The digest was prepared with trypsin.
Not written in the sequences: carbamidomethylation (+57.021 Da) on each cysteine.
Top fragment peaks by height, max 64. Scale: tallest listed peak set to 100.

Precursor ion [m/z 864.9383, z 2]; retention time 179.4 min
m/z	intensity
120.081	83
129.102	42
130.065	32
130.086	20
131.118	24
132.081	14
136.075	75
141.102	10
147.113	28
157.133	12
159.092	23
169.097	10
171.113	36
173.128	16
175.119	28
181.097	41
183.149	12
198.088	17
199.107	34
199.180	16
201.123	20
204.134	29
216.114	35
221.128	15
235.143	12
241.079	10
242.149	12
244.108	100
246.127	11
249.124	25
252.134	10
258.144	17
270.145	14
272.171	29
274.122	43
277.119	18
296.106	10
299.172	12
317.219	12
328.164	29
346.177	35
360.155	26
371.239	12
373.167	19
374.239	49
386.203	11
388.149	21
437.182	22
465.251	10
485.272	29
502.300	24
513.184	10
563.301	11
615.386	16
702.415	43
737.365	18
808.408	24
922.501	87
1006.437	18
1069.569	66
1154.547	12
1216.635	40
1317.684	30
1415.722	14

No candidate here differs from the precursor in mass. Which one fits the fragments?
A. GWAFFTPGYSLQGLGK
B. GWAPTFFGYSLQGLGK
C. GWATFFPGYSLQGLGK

B, namely GWAPTFFGYSLQGLGK.

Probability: 99%
Fragment matches:
- immonium F, 120.081
- y1-H2O, 129.102
- y1-NH3, 130.086
- immonium Y, 136.075
- AP-CO internal, 141.102
- y1, 147.113
- immonium W, 159.092
- AP internal, 169.097
- GL internal, 171.113
- SL-CO internal, 173.128
- PT-H2O internal, 181.097
- PT internal, 199.107
- SL internal, 201.123
- y2, 204.134
- a2, 216.114
- TF-CO internal, 221.128
- LQ internal, 242.149
- b2, 244.108
- TF internal, 249.124
- APT-H2O internal, 252.134
- APT internal, 270.145
- LQG internal, 299.172
- y3, 317.219
- PTF-H2O internal, 328.164
- PTF internal, 346.177
- y4, 374.239
- SLQG internal, 386.203
- y5-NH3, 485.272
- y5, 502.300
- y6, 615.386
- y7, 702.415
- y9, 922.501
- y10, 1069.569
- y11, 1216.635
- y12, 1317.684